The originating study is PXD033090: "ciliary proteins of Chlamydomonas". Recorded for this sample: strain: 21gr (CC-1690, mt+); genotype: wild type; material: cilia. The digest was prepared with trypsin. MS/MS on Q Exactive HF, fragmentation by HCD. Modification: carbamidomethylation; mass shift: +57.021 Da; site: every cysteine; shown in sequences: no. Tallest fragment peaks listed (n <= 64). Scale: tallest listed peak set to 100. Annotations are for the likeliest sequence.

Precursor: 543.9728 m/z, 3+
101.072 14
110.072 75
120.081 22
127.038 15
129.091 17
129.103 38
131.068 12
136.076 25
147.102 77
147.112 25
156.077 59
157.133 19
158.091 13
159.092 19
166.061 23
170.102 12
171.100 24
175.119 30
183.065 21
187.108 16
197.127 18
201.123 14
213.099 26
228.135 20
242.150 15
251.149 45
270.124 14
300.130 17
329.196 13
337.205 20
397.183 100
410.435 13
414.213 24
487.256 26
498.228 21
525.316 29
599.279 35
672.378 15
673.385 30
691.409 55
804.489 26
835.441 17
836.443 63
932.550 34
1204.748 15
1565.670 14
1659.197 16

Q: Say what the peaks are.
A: imm. Q 101.072 | imm. H 110.072 | y1 156.077 | y2 213.099 | y3 300.130 | b7-H2O(2+) 337.205 | y4 397.183 | y5 498.228 | y6 599.279 | b7 691.409 | b8 804.489 | b9 932.550

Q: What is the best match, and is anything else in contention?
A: KPPPVTALQVTTPSGH
Assignment confidence: 99%

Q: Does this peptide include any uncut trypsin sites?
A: No missed cleavages.

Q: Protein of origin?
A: PF6 protein (CHLRE_10g434400v5, Q9ATK5), residues 1066 to 1081.

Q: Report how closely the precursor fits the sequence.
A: Calculation gives m/z 543.9701, hence an error of +4.9 ppm.

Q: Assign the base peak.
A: The peak at m/z 397.183 comes from y4, that is, the last 4 residues (PSGH), charge 1+.